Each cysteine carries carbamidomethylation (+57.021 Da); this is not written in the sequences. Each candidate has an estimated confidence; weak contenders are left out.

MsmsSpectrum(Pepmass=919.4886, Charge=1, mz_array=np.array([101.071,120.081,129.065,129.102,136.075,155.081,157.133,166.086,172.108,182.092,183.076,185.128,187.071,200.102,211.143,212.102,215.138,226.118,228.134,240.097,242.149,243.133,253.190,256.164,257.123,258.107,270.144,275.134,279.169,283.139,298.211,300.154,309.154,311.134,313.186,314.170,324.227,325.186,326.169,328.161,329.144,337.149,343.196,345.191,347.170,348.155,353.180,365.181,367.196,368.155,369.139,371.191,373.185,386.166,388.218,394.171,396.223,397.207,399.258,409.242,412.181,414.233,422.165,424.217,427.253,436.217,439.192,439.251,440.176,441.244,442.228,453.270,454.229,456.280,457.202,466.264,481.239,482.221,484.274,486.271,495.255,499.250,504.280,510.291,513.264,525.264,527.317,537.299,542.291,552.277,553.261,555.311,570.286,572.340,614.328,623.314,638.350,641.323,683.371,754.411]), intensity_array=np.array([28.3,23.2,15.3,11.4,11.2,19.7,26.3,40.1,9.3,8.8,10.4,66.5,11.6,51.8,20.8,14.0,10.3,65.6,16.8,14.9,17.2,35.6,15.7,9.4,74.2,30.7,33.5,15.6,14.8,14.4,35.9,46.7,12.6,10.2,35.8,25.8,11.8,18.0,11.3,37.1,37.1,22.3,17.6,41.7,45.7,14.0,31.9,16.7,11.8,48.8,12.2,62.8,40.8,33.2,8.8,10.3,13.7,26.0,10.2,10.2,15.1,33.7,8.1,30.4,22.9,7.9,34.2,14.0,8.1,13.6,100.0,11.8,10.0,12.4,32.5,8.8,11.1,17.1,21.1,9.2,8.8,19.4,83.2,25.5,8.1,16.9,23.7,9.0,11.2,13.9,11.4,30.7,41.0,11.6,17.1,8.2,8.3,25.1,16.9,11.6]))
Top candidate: LAIEGAQAF
Estimated confidence: more likely than not
Observed mass: 918.481 Da
Assigned peaks: b_2 185.128 | y_3-H2O 347.170 | y_1 166.086 | b_3 298.211 | b_6 555.311 | immonium Q 101.071 | a_2 157.133 | a_6 527.317 | immonium F 120.081 | b_4 427.253 | b_5 484.274 | b_7 683.371 | y_3 365.181 | a_5 456.280 | b_8 754.411 | a_4 399.258 | b_4-H2O 409.242 | b_6-H2O 537.299 | b_5-H2O 466.264 | y_4 436.217

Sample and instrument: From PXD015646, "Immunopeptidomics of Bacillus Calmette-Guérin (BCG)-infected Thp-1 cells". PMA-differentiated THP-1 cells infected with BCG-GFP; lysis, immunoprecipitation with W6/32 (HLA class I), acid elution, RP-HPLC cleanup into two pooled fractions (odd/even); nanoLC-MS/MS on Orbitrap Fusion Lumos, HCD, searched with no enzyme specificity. The peptides were not produced by a protease digestion step. The peptides were measured on Orbitrap Fusion Lumos.